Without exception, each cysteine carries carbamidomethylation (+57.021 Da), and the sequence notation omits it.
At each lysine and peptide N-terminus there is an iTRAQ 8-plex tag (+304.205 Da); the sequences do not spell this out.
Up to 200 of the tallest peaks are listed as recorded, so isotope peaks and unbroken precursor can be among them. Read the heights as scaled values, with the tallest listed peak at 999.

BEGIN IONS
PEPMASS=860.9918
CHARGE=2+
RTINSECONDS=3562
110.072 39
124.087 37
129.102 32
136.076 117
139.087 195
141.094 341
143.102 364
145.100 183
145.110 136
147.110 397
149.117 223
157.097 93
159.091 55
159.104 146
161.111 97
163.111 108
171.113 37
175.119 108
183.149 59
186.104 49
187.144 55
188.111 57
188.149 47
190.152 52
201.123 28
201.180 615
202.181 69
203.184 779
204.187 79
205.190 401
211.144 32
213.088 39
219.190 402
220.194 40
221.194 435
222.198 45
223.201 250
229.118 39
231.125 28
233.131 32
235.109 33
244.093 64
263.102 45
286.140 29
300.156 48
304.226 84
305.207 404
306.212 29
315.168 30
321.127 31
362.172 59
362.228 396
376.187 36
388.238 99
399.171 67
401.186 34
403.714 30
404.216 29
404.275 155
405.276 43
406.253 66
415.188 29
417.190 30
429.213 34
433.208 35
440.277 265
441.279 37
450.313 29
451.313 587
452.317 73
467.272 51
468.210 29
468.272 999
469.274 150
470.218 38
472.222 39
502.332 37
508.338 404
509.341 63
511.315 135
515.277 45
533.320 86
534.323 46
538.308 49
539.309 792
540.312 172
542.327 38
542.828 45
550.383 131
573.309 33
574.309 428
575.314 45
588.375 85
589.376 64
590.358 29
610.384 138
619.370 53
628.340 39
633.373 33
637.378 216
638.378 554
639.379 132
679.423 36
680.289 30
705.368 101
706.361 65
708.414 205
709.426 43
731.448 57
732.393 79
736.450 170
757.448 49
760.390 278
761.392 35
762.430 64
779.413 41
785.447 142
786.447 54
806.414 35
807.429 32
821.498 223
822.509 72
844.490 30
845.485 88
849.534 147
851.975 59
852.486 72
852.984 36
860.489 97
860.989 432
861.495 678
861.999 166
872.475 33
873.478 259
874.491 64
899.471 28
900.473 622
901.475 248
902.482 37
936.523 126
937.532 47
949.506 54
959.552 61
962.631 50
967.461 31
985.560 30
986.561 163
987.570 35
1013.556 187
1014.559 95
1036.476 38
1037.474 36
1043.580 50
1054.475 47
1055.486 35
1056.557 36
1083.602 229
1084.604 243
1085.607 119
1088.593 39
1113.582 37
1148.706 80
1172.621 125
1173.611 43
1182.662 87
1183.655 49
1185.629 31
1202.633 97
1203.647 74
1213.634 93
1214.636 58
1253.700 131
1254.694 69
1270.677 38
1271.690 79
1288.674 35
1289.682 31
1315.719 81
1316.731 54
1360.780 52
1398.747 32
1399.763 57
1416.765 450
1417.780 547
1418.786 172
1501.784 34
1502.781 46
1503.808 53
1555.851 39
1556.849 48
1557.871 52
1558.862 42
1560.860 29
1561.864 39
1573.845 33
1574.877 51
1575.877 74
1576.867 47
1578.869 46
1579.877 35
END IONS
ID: YAVFDLAEGK (very strong, 99%)
Modifications: only the fixed ones
Molecular formula: C66[13C]14H125N17[15N]2O22
Explained intensity: 40%
Backbone bonds with an ion: 9 of 9
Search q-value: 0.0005
Labelled peaks: 451.313 y1 +K, 508.338 y2 +G, 637.378 y3 +E, 708.414 y4 +A, 821.498 y5 +L, 936.523 y6 +D, 1083.602 y7 +F, 1182.662 y8 +V, 1253.700 y9 +A, 468.272 b1 +Y, 539.309 b2 +A, 638.378 b3 +V, 785.447 b4 +F, 900.473 b5 +D, 1013.556 b6 +L, 1084.604 b7 +A, 1213.634 b8 +E, 619.370 y3-H2O, 440.277 a1, 511.315 a2, 610.384 a3, 757.448 a4, 872.475 a5, 985.560 a6, 851.975 p-H2O++, 860.989 p++, 300.156 int(DLA), 362.172 int(VFD), 376.187 int(FDL), 433.208 int(AVFD), 136.076 immonium Y, 441.279 a1 M+1, 452.317 y1 M+1, 469.274 b1 M+1, 509.341 y2 M+1, 540.312 b2 M+1, 639.379 b3 M+1, 786.447 b4 M+1, 822.509 y5 M+1, 861.495 p++ M+1, 861.999 p++ M+2, 901.475 b5 M+1, 902.482 b5 M+2, 937.532 y6 M+1, 1014.559 b6 M+1, 1085.607 b7 M+1, 1183.655 y8 M+1, 1214.636 b8 M+1, 1254.694 y9 M+1

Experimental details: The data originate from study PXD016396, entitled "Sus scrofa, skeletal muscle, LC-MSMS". Material from Sus scrofa domesticus was analysed. Experimental condition: run type: fraction series; strain: Duroc x Landrace x Large White crossbred; material: longissimus dorsi skeletal muscle; multiplexed diets: control (1.31% lysine), lysine deficiency (0.83% lysine), lysine rescue, pooled reference; fraction: 14. Cleaved with trypsin. MS instrument: Orbitrap Fusion | fragmentation: HCD.